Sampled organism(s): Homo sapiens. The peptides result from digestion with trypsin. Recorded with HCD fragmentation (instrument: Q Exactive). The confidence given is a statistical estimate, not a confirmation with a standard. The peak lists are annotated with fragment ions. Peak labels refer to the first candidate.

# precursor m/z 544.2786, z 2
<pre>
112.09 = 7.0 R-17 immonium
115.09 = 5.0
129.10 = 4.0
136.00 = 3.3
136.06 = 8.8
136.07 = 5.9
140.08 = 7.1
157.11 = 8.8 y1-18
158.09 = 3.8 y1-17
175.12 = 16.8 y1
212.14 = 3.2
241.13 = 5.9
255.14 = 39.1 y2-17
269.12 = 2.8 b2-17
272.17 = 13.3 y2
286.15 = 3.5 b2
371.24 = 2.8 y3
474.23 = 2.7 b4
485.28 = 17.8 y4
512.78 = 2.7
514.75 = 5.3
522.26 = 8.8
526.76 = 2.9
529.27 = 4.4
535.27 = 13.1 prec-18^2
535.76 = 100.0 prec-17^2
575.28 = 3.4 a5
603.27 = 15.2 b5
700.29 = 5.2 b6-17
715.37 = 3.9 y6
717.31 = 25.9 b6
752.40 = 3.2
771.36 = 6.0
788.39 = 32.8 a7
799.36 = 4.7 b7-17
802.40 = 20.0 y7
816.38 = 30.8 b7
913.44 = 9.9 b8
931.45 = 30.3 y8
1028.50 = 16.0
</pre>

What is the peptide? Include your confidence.
RESTENVPR
Match probability: 99%
Not ruled out: nothing close